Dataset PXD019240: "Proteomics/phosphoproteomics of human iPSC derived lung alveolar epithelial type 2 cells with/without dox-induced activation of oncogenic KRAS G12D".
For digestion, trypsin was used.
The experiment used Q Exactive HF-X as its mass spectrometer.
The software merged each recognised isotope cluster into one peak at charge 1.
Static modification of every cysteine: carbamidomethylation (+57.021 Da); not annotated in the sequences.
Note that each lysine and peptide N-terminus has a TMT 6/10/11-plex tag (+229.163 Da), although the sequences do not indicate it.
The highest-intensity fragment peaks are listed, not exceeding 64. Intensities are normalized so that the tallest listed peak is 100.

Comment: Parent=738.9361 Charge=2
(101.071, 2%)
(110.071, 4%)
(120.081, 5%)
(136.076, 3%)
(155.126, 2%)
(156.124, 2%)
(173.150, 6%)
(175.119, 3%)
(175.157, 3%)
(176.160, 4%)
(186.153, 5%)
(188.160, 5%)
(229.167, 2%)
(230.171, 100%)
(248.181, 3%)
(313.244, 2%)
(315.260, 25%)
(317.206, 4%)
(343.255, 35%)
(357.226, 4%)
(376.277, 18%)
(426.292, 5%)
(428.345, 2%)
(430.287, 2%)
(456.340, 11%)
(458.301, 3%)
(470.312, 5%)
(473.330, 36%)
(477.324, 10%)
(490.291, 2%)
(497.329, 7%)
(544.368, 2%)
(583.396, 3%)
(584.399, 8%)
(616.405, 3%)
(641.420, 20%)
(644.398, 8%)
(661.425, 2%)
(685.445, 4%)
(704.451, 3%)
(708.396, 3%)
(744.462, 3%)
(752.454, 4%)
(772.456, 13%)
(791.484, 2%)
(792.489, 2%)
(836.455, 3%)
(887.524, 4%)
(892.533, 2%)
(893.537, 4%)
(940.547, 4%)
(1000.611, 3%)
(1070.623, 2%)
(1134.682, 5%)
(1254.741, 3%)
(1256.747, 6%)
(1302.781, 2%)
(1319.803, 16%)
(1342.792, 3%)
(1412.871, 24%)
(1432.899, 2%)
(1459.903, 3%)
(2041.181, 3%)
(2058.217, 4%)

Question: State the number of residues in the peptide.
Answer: Residues: 9.

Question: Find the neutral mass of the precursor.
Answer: 1475.858 Da, found by subtracting 1.00728 from the m/z and multiplying the difference by 2.

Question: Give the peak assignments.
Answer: 376.28: y1 +K, 473.33: y2 +P, 544.37: y3 +A, 641.42: y4 +P, 343.26: b1 +L, 490.29: b2 +M[+15.9949], 708.40: b4 +AF, 836.46: b5 +Q, 752.45: y5-NH3, 1070.62: y8-CH4SO, 426.29: b2-CH4SO, 497.33: b3-CH4SO, 644.40: b4-CH4SO, 772.46: b5-CH4SO, 940.55: b7-CH4SO, 315.26: a1, 101.07: imm. Q, 120.08: imm. F, 230.17: whole tag

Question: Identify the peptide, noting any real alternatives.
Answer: LM[+15.9949]AFQPAPK - confident

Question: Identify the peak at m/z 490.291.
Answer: Peak at m/z 490.291, assigned b2: the first 2 residues (LM), charge 1+.